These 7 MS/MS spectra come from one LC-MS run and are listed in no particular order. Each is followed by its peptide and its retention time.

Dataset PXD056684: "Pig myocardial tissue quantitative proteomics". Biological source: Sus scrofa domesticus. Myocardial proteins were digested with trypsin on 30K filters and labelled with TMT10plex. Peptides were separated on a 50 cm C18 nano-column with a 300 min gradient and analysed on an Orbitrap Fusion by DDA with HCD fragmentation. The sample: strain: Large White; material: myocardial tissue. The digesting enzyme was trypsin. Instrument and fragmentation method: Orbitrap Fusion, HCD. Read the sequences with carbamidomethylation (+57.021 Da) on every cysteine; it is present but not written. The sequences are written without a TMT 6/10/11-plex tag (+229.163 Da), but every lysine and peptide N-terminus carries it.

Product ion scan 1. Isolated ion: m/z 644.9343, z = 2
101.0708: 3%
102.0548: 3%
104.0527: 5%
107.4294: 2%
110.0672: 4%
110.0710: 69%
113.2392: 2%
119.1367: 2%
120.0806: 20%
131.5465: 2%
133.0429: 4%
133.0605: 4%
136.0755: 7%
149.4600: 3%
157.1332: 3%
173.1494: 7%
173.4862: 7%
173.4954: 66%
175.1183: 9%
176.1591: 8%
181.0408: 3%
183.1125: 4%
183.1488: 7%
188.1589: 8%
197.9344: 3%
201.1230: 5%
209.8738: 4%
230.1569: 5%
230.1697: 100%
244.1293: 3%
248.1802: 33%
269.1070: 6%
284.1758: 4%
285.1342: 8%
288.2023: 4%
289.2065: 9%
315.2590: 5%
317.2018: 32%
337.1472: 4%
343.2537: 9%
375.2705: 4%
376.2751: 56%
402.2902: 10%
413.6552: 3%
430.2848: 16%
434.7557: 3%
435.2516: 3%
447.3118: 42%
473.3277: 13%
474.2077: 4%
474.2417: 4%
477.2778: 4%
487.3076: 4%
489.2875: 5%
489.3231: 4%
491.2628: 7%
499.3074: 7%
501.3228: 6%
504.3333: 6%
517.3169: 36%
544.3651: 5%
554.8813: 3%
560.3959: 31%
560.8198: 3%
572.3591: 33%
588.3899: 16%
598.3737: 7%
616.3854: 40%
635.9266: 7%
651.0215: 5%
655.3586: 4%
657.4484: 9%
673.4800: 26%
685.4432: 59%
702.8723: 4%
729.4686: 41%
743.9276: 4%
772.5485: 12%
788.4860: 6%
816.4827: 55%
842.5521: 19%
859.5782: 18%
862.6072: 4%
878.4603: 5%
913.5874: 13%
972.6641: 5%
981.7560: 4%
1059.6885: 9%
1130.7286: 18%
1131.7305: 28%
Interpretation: SLSVILAK
Confidence: 99%
Labelled peaks:
230.17,cleaved tag
289.21,a1
317.20,b1
376.28,y1
402.29,a2
430.28,b2
447.31,y2
489.32,a3
499.31,b3-H2O
517.32,b3
560.40,y3
588.39,a4
598.37,b4-H2O
616.39,b4
635.93,precursor-H2O^2
673.48,y4
729.47,b5
772.55,y5
842.55,b6
859.58,y6
913.59,b7
972.66,y7
Eluted at 131.3 min

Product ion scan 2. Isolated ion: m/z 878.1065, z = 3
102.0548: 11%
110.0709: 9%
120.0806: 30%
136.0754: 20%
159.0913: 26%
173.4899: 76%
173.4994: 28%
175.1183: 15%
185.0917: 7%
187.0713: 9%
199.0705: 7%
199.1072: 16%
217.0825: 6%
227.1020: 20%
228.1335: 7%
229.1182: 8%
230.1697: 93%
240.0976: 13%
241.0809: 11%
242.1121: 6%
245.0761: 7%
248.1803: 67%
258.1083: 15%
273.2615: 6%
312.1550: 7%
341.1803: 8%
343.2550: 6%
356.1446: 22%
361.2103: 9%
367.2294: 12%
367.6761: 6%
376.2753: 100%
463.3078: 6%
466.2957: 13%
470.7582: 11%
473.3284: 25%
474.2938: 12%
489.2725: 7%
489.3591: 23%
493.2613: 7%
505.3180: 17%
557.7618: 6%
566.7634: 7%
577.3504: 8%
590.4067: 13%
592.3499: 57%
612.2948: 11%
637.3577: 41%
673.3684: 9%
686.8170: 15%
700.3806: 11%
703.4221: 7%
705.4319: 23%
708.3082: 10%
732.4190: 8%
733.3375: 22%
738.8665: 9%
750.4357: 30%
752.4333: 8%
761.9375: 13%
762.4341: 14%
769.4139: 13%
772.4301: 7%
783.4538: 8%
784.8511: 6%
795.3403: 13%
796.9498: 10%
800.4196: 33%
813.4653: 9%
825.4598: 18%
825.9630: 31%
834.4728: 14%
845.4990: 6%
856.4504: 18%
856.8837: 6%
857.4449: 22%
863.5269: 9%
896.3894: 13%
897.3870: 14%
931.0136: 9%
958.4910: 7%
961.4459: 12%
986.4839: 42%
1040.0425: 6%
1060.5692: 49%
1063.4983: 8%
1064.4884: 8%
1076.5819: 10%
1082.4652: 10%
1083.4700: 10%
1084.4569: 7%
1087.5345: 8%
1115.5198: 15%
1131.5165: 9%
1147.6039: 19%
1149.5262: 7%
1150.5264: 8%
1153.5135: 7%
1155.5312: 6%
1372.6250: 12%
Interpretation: MLYYGEEQELSPEEISEK
Confidence: 99%
Labelled peaks:
102.05,Imm-E
136.08,Imm-Y
230.17,cleaved tag
356.14,int(PEE)
361.21,b1
376.28,y1
474.29,b2
505.32,y2
592.35,y3
637.36,b3
705.43,y4
772.43,a4
800.42,b4
834.47,y5
857.44,b5
958.49,a6
986.48,b6
1060.57,y7
1087.53,a7
1115.52,b7
1147.60,y8
1372.63,b9
Eluted at 169.8 min

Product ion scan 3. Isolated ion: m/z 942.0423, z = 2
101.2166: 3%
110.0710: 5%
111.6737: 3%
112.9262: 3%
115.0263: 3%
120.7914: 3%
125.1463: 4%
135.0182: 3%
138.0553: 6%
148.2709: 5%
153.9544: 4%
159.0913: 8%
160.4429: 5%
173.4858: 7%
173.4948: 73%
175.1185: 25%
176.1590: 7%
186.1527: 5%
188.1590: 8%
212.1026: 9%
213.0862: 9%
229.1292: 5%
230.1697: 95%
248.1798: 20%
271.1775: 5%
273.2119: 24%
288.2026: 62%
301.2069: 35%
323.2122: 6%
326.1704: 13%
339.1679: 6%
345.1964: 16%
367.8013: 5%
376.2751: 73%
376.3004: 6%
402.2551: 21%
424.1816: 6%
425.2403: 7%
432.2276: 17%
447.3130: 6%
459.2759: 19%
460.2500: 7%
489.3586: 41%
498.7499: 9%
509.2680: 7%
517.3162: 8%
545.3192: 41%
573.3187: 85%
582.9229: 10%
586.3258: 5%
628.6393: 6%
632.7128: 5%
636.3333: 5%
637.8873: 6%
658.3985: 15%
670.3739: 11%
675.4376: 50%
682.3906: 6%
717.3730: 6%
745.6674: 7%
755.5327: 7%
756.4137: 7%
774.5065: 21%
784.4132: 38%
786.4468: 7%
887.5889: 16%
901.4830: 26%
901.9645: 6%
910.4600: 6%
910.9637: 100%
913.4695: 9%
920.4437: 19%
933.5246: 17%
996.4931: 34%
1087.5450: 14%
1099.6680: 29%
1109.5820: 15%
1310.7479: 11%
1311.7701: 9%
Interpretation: ATGNPNPDIVWLK
Confidence: 99%
Labelled peaks:
159.09,Imm-W
212.10,int(NP)
213.09,int(PD)
230.17,cleaved tag
273.21,a1
301.21,b1
326.17,int(PDI)
376.28,y1
402.26,b2
424.18,int(PNPD)
425.24,int(PDIV)
459.28,b3
489.36,y2
573.32,b4
636.33,int(PNPDIV)
670.37,b5
675.44,y3
756.41,a6
774.51,y4
784.41,b6
887.59,y5
933.52,precursor-NH3^2
996.49,b8
1099.67,y7
1109.58,b9
Eluted at 144.7 min

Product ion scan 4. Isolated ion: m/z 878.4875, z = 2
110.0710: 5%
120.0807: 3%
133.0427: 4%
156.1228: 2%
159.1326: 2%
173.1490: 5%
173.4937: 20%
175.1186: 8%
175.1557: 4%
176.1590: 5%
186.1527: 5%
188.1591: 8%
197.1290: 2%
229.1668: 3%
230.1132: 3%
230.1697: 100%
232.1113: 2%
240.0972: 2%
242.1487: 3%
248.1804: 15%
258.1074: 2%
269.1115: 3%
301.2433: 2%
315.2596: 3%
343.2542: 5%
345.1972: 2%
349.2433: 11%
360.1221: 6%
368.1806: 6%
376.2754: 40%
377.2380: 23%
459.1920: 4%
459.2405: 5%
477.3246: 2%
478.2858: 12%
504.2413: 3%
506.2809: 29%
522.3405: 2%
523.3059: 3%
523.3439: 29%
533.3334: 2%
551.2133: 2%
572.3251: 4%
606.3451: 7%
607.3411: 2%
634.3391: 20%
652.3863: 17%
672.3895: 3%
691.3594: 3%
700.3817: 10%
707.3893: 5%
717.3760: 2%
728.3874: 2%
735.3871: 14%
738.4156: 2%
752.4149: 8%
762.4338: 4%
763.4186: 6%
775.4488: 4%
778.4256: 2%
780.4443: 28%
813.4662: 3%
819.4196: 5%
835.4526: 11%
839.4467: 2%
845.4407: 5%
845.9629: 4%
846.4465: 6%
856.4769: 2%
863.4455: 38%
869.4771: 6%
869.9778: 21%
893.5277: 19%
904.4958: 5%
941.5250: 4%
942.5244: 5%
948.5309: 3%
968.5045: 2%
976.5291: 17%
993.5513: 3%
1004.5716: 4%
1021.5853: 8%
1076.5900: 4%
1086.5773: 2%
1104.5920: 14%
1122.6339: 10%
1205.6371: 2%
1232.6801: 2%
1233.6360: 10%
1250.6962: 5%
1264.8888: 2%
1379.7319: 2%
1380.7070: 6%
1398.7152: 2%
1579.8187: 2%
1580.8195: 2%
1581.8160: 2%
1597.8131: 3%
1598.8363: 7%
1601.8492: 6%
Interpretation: FEQTQIQEFK
Confidence: 99%
Labelled peaks:
120.08,Imm-F
230.11,int(QT)
230.17,cleaved tag
240.10,int(EQ-H2O)
242.15,int(QI)
258.11,int(EQ)
349.24,a1
376.28,y1
377.24,b1
478.29,a2
506.28,b2
523.34,y2
606.35,a3
634.34,b3
652.39,y3
707.39,a4
717.38,b4-H2O
735.39,b4
762.43,y4-H2O
763.42,y4-NH3
780.44,y4
835.45,a5
845.44,b5-H2O
863.45,b5
869.48,precursor-H2O^2
869.98,precursor-NH3^2
893.53,y5
948.53,a6
976.53,b6
1021.59,y6
1076.59,a7
1086.58,b7-H2O
1104.59,b7
1122.63,y7
1205.64,a8
1232.68,y8-H2O
1233.64,b8
1250.70,y8
1379.73,y9
1380.71,b9
Eluted at 109.7 min

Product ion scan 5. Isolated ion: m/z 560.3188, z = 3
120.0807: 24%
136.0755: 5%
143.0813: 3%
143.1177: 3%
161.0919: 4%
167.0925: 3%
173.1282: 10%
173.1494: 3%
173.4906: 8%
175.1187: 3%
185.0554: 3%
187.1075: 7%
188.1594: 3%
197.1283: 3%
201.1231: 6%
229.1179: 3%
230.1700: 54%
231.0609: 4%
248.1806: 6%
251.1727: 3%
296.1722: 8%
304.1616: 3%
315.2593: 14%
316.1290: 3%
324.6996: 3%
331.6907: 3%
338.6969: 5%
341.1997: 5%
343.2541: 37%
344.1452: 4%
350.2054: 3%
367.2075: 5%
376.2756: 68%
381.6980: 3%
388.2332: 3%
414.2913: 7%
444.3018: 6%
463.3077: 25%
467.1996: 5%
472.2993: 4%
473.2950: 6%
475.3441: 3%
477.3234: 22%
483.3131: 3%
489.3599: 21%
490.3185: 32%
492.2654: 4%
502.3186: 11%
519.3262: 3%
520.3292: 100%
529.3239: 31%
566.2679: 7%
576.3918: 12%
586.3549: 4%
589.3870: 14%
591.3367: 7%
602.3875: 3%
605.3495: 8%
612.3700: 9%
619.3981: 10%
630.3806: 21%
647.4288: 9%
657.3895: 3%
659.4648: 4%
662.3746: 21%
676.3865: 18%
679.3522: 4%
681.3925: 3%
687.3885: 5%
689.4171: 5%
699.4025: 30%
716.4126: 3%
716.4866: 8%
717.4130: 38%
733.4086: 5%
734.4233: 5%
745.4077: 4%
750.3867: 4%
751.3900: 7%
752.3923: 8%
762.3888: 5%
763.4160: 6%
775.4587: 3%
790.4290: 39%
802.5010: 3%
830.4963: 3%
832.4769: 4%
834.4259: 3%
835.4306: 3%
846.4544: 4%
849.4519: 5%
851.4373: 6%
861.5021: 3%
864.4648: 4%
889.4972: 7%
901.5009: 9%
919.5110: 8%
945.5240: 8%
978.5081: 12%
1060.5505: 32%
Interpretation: IWTSIDDVGSK
Confidence: 99%
Labelled peaks:
173.13,int(SI-CO)
201.12,int(SI)
229.12,int(ID)
230.17,cleaved tag
231.06,int(DD)
315.26,a1
343.25,b1
344.15,int(IDD)
376.28,y1
463.31,y2
502.32,y3-H2O
520.33,y3
602.39,a3
612.37,b3-H2O
619.40,y4
630.38,b3
689.42,a4
699.40,b4-H2O
716.41,y5-H2O
717.41,b4
734.42,y5
802.50,a5
830.50,b5
849.45,y6
945.52,b6
1060.55,b7
Probable co-eluting peptide: TLM(+15.99)ALGSLAVTK/3 at m/z 560.34, with b2 444.30, y2 477.32, y3 576.39, b3 591.34, y4 647.43, b4 662.37, b5 775.46, b6 832.48, b7 919.51
Eluted at 149.0 min

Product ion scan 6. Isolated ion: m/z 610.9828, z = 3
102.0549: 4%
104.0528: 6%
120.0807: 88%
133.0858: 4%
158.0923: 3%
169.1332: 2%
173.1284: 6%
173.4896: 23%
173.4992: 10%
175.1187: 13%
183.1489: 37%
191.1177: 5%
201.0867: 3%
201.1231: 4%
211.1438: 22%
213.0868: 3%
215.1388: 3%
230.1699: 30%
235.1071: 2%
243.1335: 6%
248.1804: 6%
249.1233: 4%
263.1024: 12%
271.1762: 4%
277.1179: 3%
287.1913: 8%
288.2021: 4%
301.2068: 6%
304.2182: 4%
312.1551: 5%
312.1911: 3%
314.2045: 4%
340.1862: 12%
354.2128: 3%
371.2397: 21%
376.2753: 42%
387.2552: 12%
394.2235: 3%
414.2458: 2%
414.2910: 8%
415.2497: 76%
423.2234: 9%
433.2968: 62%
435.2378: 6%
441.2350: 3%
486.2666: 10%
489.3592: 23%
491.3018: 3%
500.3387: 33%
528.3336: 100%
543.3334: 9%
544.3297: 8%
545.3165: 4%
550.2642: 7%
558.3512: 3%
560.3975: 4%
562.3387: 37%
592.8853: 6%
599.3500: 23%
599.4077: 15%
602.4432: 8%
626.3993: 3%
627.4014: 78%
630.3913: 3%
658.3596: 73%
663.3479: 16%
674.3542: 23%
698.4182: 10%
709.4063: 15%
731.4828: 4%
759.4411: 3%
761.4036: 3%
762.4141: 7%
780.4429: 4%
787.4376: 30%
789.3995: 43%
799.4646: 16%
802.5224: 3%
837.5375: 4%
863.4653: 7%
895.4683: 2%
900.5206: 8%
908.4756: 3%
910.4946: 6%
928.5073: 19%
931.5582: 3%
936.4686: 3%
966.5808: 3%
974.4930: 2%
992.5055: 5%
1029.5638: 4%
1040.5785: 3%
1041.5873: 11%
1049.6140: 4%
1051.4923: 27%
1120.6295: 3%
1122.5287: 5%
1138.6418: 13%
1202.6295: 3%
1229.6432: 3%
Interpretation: ALEDMFDAFEGK
Confidence: 99%
Labelled peaks:
102.05,Imm-E
104.05,Imm-M
120.08,Imm-F
230.17,cleaved tag
301.21,b1
376.28,y1
414.29,b2
433.30,y2
543.33,b3
544.33,y3-H2O
545.32,y3-NH3
562.34,y3
658.36,b4
709.41,y4
761.40,a5
780.44,y5
789.40,b5
895.47,y6
908.48,a6
936.47,b6
1051.49,b7
1122.53,b8
Probable co-eluting peptide: GQLVPLETVLDM(+15.99)LR/3 at m/z 610.35, with y1 175.12, y2 288.20, b2 415.25, y3 435.24, b3 528.33, y4 550.26, b4 627.40, y5 663.35, y6 762.41, b6 837.54, y7 863.47, b7 966.58, y8 992.51
Eluted at 249.1 min

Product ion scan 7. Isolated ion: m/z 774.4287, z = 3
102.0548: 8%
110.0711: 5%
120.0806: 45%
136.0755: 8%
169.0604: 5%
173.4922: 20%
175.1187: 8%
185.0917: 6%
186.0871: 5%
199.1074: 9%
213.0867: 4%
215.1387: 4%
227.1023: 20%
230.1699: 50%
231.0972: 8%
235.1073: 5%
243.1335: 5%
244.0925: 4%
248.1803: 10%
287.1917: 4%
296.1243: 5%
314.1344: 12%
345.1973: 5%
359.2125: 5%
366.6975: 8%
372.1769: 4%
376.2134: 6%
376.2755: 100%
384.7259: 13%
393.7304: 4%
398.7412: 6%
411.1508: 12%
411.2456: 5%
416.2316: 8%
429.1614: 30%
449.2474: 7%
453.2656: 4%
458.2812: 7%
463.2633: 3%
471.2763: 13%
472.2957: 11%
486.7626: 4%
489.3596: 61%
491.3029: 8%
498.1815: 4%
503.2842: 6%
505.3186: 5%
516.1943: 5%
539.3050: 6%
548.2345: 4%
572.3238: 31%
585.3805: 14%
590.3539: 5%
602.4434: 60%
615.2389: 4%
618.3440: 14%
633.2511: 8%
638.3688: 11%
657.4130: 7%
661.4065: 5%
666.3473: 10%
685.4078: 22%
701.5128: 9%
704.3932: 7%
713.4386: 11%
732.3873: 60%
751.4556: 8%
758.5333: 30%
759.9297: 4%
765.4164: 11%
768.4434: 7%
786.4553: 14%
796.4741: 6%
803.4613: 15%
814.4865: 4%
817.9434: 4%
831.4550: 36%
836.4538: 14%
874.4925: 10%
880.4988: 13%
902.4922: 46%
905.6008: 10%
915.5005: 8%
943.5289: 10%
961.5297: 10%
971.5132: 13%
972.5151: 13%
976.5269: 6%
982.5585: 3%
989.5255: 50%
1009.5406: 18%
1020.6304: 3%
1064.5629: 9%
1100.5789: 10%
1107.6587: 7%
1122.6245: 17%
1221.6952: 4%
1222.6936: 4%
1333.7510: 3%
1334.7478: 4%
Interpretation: DINITEGQVLEEIVQHVR
Confidence: 99%
Labelled peaks:
102.05,Imm-E
110.07,Imm-H
175.12,y1
230.17,cleaved tag
345.20,b1
411.25,y3
458.28,b2
539.31,y4
572.32,b3
638.37,y5
657.41,a4
685.41,b4
751.46,y6
768.44,b5-H2O
786.46,b5
880.50,y7
915.50,b6
972.52,b7
1009.54,y8
1100.58,b8
1122.62,y9
1221.70,y10
1222.69,y10 iso1
Probable co-eluting peptide: GPSFNVASPESDFGVLLK/3 at m/z 774.76, with y1 376.28, b3 471.28, y2 489.36, y3 602.44, b4 618.34, y4 701.51, b5 732.39, y5 758.53, b6 831.46, b7 902.49, y6 905.60, b8 989.53, y7 1020.63, y8 1107.66, y10 1333.75
Eluted at 222.2 min